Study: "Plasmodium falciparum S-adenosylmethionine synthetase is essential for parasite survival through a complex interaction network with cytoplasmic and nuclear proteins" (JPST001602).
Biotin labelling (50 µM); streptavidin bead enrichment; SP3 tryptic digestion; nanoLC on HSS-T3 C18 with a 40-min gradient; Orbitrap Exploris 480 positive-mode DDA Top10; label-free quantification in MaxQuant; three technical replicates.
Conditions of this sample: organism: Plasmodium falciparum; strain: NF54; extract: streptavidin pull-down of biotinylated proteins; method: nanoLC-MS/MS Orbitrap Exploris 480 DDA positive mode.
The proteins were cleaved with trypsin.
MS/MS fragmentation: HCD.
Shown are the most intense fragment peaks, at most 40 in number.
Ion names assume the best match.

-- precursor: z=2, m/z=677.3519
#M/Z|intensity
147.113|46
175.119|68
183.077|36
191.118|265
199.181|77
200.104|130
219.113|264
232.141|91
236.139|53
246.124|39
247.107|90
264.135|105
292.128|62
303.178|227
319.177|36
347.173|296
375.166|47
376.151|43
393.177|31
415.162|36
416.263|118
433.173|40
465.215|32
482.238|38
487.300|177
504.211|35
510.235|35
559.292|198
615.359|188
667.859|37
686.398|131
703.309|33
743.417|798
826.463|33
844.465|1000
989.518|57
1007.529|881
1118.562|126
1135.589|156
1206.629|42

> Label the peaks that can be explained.
- 175.119: y1
- 232.141: y2
- 303.178: y3
- 416.263: y4
- 487.300: y5
- 615.359: y6
- 686.398: y7
- 743.417: y8
- 844.465: y9
- 1007.529: y10
- 1135.589: y11
- 1206.629: y12
- 219.113: b2
- 347.173: b3
- 510.235: b4
- 826.463: y9-H2O
- 989.518: y10-H2O
- 1118.562: y11-NH3
- 559.292: y11-H2O++
- 191.118: a2
- 319.177: a3
- 482.238: a4
- 200.104: internal AQ
- 264.135: internal QY-CO
- 292.128: internal QY
- 375.166: internal QYT-H2O
- 393.177: internal QYT

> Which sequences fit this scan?
FAQYTGAQAIAGR (confident)